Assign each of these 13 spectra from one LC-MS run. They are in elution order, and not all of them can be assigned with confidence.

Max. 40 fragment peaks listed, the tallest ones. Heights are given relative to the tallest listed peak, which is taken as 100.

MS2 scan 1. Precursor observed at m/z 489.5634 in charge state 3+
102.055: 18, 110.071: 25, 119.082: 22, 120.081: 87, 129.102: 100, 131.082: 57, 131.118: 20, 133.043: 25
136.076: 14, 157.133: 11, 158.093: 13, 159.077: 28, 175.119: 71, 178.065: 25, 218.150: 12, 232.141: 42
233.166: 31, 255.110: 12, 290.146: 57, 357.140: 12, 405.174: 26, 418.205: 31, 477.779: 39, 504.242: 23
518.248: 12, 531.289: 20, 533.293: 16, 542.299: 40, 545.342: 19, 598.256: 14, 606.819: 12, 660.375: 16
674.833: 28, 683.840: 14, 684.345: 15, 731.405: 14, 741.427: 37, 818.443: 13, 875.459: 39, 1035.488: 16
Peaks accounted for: 175.12: y1; 545.34: y4; 660.38: y5; 731.41: y6; 818.44: y7; 875.46: y8; 1035.49: y9; 518.25: y9++; 159.08: b2; 158.09: y1-NH3; 131.08: a2; 102.06: imm. E; 133.04: imm. C(cam)
Call: SALC[+57.0215]C[+57.0215]GSADEIKR
Confidence in the match: firm, 99%
Share of listed intensity explained: 30%; Backbone bonds with an ion: 8 of 12; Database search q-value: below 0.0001; Taxon: Toxoplasma gondii

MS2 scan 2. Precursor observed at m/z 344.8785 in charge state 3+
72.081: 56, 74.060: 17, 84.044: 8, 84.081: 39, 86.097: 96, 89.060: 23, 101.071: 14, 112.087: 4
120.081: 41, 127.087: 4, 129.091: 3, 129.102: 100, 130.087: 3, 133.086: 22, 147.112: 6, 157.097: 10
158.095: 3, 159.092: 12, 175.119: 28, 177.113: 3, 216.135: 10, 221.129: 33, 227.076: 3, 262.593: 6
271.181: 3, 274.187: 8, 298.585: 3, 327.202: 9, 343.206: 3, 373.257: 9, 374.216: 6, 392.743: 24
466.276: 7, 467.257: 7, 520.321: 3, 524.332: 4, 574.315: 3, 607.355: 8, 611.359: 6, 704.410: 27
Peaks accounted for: 175.12: y1; 274.19: y2; 373.26: y3; 520.32: y4; 607.36: y5; 704.41: y6; 158.10: y1-NH3; 216.14: SK internal; 72.08: imm. V; 84.08: imm. K-NH3; 86.10: imm. L/I; 112.09: imm. R-NH3; 120.08: imm. F
Call: LSKPSFVVR
Confidence in the match: good, 90%
Share of listed intensity explained: 49%; Backbone bonds with an ion: 6 of 8

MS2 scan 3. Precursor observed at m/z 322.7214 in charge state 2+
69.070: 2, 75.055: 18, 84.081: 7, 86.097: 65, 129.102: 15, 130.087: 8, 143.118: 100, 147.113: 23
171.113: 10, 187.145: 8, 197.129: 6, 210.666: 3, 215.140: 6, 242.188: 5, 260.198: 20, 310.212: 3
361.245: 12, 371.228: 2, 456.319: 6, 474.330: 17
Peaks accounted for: nothing assigned
Call: no peptide assigned

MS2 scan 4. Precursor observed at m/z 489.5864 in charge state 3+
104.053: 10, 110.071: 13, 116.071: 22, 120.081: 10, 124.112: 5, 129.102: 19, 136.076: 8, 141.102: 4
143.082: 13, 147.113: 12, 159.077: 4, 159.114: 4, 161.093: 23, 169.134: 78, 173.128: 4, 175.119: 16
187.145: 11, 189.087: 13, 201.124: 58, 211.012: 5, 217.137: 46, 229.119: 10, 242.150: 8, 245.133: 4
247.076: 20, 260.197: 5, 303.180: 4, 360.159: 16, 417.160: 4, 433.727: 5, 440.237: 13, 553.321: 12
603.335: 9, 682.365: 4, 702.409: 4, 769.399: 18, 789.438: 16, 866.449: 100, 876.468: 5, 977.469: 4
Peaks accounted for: 175.12: y1; 303.18: y2; 440.24: y3; 553.32: y4; 682.37: y5; 769.40: y6; 866.45: y7; 433.73: y7++; 245.13: b2; 360.16: b3; 217.14: a2; 201.12: DI-CO internal; 229.12: DI internal; 242.15: IQ internal; 247.08: MD internal; 104.05: imm. M; 110.07: imm. H
Call: IMDIQPSELHQR
Confidence in the match: firm, 99%
Share of listed intensity explained: 56%; Backbone bonds with an ion: 9 of 11; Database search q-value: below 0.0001; Taxon: Toxoplasma gondii

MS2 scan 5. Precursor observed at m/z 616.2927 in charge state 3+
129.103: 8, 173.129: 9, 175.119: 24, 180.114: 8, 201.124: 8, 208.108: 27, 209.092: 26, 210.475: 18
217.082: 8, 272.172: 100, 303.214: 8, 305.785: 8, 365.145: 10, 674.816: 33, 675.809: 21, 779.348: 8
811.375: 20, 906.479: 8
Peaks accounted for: 175.12: y1; 272.17: y2; 674.82: y11++; 811.38: y14++; 208.11: b2-H2O; 209.09: b2-NH3; 779.35: b14-H2O++; 217.08: SE internal
Call: QPSSVSEVEEMSREPR
Confidence in the match: good, 90%
Share of listed intensity explained: 69%; Backbone bonds with an ion: 4 of 15; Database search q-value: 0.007; Taxon: Toxoplasma gondii

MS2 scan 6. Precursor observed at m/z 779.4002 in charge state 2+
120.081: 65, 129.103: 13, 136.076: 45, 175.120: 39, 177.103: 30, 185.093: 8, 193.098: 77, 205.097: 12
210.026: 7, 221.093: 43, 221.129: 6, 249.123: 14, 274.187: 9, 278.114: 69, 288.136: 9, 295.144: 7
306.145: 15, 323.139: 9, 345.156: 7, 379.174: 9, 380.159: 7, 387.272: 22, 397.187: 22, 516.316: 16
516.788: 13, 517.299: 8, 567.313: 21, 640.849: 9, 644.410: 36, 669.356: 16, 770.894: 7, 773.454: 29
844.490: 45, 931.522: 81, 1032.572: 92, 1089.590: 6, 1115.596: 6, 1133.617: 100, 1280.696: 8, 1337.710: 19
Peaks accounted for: 175.12: y1; 274.19: y2; 387.27: y3; 516.32: y4; 644.41: y5; 773.45: y6; 844.49: y7; 931.52: y8; 1032.57: y9; 516.79: y9++; 1133.62: y10; 567.31: y10++; 1280.70: y11; 640.85: y11++; 1337.71: y12; 669.36: y12++; 221.09: b2; 278.11: b3; 193.10: a2; 770.89: precursor-NH3++; 177.10: GF-CO internal; 205.10: GF internal; 221.13: FT-CO internal; 249.12: FT internal; 288.14: GFT-H2O internal; 306.15: GFT internal; 120.08: imm. F; 136.08: imm. Y
Call: GYGFTTSAEKEIVR
Confidence in the match: firm, 99%
Share of listed intensity explained: 90%; Backbone bonds with an ion: 12 of 13; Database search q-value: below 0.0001; Taxon: Toxoplasma gondii

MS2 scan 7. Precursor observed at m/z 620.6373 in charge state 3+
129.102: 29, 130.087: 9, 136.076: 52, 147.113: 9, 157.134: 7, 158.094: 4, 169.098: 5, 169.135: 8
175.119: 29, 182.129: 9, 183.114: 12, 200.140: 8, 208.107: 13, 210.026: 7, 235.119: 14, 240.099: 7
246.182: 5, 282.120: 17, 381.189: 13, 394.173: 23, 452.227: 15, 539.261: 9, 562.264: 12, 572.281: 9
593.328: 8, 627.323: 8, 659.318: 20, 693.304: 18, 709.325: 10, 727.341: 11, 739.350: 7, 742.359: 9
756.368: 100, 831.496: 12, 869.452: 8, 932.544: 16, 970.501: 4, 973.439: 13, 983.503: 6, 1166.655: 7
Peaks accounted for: 175.12: y1; 572.28: y4; 659.32: y5; 756.37: y6; 869.45: y7; 970.50: y8; 282.12: b3; 381.19: b4; 452.23: b5; 539.26: b6; 727.34: b8; 158.09: y1-NH3; 709.33: b8-H2O; 973.44: b10-H2O; 136.08: imm. Y
Call: SGHVASSTYTLPSSYFR
Confidence in the match: firm, 99%
Share of listed intensity explained: 54%; Backbone bonds with an ion: 11 of 16; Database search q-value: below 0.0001; Taxon: Toxoplasma gondii

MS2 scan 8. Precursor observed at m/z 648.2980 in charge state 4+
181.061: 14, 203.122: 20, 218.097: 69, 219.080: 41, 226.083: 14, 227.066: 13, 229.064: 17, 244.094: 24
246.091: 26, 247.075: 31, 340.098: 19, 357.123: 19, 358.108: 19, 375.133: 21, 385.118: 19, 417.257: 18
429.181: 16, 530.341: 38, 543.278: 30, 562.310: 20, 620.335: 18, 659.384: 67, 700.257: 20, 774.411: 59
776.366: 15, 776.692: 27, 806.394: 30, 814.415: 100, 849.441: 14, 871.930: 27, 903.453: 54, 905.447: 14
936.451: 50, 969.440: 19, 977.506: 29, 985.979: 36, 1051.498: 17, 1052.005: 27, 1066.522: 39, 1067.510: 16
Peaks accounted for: nothing assigned
Call: unknown

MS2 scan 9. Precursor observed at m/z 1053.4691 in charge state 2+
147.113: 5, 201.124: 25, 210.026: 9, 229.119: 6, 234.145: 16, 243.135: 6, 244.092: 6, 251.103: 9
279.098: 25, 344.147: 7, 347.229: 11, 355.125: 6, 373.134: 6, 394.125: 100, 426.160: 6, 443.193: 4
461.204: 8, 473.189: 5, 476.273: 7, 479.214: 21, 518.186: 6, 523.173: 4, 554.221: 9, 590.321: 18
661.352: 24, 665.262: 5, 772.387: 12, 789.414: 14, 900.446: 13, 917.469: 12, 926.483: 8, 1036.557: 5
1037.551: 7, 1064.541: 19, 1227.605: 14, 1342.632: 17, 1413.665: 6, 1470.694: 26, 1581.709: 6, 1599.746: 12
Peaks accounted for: nothing assigned
Call: no reliable match

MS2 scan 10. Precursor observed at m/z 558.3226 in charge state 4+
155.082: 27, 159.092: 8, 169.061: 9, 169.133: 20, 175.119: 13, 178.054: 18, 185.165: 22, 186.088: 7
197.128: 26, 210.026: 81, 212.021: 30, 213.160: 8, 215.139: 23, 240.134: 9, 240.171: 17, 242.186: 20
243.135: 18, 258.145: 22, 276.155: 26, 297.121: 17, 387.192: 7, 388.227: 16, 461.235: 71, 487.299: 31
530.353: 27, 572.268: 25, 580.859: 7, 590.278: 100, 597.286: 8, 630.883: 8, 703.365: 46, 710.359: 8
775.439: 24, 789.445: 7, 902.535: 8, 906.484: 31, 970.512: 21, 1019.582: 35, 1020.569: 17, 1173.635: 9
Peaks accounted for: 276.16: y2; 461.24: y4; 590.28: y5; 703.37: y6; 970.51: y9; 242.19: b2; 630.88: b11++; 258.15: y2-H2O; 572.27: y5-H2O
Call: LKPVILSHQMLPGLLEGQEK
Confidence in the match: good, 90%
Share of listed intensity explained: 36%; Backbone bonds with an ion: 6 of 19; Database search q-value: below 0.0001

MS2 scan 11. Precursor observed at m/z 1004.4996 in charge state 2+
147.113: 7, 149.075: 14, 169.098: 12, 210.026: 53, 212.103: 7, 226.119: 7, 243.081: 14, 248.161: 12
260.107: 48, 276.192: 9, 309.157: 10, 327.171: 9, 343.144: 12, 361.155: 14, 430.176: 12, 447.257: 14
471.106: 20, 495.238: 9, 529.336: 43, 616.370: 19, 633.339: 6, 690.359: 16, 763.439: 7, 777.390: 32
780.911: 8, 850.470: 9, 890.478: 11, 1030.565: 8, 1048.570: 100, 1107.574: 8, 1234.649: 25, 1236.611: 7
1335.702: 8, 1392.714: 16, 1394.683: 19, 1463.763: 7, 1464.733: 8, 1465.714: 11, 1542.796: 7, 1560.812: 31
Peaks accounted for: 147.11: y1; 248.16: y2; 529.34: y5; 616.37: y6; 763.44: y7; 850.47: y8; 1048.57: y10; 1234.65: y11; 1335.70: y12; 1392.71: y13; 1463.76: y14; 1560.81: y15; 780.91: y15++; 260.11: b2; 361.16: b3; 1030.57: y10-H2O; 1542.80: y15-H2O; 243.08: b2-NH3; 343.14: b3-H2O; 430.18: b4-H2O; 169.10: PA internal; 226.12: PAG internal
Call: MQTSPAGTWPTSFSPALTK
Confidence in the match: firm, 99%
Share of listed intensity explained: 62%; Backbone bonds with an ion: 14 of 18; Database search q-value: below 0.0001; Taxon: Toxoplasma gondii

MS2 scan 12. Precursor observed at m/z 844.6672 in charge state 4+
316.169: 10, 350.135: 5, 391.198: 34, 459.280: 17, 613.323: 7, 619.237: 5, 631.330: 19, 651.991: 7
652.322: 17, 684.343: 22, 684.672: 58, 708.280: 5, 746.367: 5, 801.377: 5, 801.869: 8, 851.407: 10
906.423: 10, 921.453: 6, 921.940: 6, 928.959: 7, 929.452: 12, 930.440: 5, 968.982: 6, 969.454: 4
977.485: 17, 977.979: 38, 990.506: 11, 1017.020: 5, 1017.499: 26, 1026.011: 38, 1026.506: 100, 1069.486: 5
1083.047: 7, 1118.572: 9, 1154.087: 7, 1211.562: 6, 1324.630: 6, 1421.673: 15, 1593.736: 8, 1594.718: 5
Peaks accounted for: nothing assigned
Call: no confident match
Part of the spectrum fits: NLYLSAEDYAALPPGVVSGHFEEAVNGDQRR (4+, m/z 844.42): 391.20: b3; 459.28: y3; 631.33: y5; 906.42: b8; 1069.49: b9; 1211.56: b11

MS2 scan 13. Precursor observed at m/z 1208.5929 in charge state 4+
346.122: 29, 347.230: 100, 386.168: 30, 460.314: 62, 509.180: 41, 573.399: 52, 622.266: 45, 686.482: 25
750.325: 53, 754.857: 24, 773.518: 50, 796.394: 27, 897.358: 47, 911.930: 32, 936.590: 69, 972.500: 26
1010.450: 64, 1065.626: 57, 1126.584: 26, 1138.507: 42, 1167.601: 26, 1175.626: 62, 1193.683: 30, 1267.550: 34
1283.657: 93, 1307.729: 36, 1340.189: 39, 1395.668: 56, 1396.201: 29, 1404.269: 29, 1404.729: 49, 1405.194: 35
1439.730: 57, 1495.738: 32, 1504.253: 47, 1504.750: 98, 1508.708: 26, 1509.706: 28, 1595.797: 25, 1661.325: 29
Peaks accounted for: nothing assigned
Call: no peptide assigned

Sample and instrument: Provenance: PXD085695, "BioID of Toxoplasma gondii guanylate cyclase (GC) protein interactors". The sample was sourced from Toxoplasma gondii RH. The study looks for proteins that interact with the Toxoplasma gondii guanylate cyclase (GC) complex using BioID proximity labeling. Tachyzoites expressing endogenously tagged GC-BirA-3HA and parental untagged tachyzoites were labeled with biotin, and biotinylated proteins were captured on streptavidin beads and identified by LC-MS/MS, with two biological replicates per line. Sample conditions: strain: RH; material: tachyzoites (purified from human foreskin fibroblasts); treatment: biotin 160 µM; time: 18 h; medium: D10 medium on human foreskin fibroblasts; extract: streptavidin pull-down of biotinylated proteins, on-bead trypsin digest. Protease for the digest: trypsin. Data were collected on Q Exactive.